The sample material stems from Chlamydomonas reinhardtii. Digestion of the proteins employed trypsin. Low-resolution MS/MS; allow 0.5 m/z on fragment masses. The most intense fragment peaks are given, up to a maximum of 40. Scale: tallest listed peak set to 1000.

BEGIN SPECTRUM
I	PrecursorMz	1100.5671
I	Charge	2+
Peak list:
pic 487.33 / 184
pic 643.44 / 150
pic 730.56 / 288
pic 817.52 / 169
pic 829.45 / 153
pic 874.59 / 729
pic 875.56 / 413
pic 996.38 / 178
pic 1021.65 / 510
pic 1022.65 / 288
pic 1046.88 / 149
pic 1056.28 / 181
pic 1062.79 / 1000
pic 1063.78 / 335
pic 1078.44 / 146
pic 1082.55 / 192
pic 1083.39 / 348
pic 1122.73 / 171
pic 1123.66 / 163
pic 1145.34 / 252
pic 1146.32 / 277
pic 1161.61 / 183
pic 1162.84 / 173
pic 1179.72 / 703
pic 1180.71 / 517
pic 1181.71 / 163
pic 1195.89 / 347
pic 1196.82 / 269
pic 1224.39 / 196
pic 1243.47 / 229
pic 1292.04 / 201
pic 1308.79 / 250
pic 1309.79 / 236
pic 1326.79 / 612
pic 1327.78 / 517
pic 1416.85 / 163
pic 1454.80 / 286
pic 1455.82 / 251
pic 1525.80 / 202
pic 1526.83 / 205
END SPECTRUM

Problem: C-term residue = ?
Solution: Arginine (R)

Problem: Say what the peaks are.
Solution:
mz,ion
487.33,y4
643.44,y6 +GV
730.56,y7 +S
817.52,y8 +S
1122.73,y11 +TFG
1179.72,y12 +G
1326.79,y13 +F
1454.80,y14 +Q
1525.80,y15 +A
874.59,y9 or b8
1021.65,y10 or b9
1161.61,b11-H2O or y12-H2O
1308.79,b12-H2O or y13-H2O
1180.71,y12 isotope
1327.78,y13 isotope
1455.82,y14 isotope
1526.83,y15 isotope

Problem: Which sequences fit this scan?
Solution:
1) LLTAEFAQFGTFGSSGVNVVR, 99%

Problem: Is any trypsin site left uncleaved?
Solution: Missed sites: 0.

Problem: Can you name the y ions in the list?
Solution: y4, y6, y7, y8, y11, y12, y13, y14 and y15.